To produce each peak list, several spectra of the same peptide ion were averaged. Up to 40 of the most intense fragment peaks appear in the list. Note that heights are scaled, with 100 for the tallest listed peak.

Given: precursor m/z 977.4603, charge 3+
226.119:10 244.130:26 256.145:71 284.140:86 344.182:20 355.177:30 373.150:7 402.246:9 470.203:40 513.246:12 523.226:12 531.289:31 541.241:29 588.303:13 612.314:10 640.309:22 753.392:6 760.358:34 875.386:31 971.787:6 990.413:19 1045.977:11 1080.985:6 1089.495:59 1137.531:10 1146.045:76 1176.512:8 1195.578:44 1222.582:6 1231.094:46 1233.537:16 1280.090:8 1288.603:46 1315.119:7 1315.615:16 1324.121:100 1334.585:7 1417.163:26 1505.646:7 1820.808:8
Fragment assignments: 226.12 = internal-GSV-H2O, 244.13 = internal-GSV, 256.15 = a2, 284.14 = b2, 355.18 = b3, 373.15 = internal-WAD, 402.25 = y3, 470.20 = b4, 513.25 = a5, 523.23 = b5-H2O, 531.29 = y4, 541.24 = b5, 612.31 = a6, 640.31 = b6, 753.39 = b7, 760.36 = y6, 875.39 = y7, 971.79 = precursor-NH3 3+, 990.41 = y8, 1045.98 = y19 2+, 1080.99 = y20-NH3 2+, 1137.53 = y21-NH3 2+, 1146.05 = y21 2+, 1176.51 = y10, 1195.58 = y22 2+, 1222.58 = y23-NH3 2+, 1231.09 = y23 2+, 1233.54 = y11, 1280.09 = y24-NH3 2+, 1288.60 = y24 2+, 1315.12 = y25-H2O 2+, 1315.62 = y25-NH3 2+, 1324.12 = y25 2+, 1334.59 = y12, 1417.16 = y26 2+, 1505.65 = y14, 1820.81 = y17
Leading candidate: PWADAVISNRPFAGNTGSVDDNDEVQR, 99%
Mods: none
Elemental formula: C124H188N38O45
Matched intensity: 91%
Bond coverage: 18 of 26

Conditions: The analysed material came from Escherichia coli. Tandem mass spectra were obtained by HCD.